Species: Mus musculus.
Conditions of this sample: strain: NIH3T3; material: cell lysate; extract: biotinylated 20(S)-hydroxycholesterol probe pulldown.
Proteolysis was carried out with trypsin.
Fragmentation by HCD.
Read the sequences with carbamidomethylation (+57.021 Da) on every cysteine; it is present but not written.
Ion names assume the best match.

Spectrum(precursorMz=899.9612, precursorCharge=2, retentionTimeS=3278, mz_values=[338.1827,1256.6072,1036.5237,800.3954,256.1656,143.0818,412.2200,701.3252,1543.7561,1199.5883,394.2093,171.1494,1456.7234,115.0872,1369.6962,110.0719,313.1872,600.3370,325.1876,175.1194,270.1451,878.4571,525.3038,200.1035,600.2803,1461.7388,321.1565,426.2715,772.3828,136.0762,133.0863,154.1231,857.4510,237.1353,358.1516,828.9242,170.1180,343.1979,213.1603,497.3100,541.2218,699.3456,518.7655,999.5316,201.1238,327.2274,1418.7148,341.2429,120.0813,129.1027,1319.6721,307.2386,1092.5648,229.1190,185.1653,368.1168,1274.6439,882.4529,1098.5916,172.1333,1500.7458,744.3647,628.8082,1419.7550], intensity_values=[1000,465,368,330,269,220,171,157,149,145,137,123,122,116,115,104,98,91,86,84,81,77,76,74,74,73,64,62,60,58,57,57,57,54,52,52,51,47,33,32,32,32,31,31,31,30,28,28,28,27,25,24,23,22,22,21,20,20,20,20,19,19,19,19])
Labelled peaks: 175.1194 -> y1; 338.1827 -> y2; 600.2803 -> y4; 701.3252 -> y5; 800.3954 -> y6; 1036.5237 -> y8; 518.7655 -> y8++; 1199.5883 -> y9; 1256.6072 -> y10; 628.8082 -> y10++; 1369.6962 -> y11; 1456.7234 -> y12; 1543.7561 -> y13; 772.3828 -> y13++; 828.9242 -> y14++; 143.0818 -> b1; 256.1656 -> b2; 343.1979 -> b3; 600.3370 -> b6; 999.5316 -> b9; 1098.5916 -> b10; 1461.7388 -> b13; 321.1565 -> y2-NH3; 325.1876 -> b3-H2O; 412.2200 -> b4-H2O; 525.3038 -> b5-H2O; 882.4529 -> b8-H2O; 115.0872 -> a1; 201.1238 -> int LS; 237.1353 -> int HV; 358.1516 -> int GYH; 110.0719 -> immonium H; 120.0813 -> immonium F; 136.0762 -> immonium Y
Best hit: [+43.0058]-VLSSLGYHVVTFDYR (85%)
PTMs: carbamylation on the N-terminus; Molecular formula: C83H123N21O24; Calculated monoisotopic mass: 1797.9050 Da; Precursor error: +1.6 ppm; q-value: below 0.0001; Protein: Lysophosphatidylserine lipase ABHD12 (Abhd12, Q99LR1); Observed mass: 1797.908 Da; Residues whose order the peaks leave open: H8-V9, F12-D13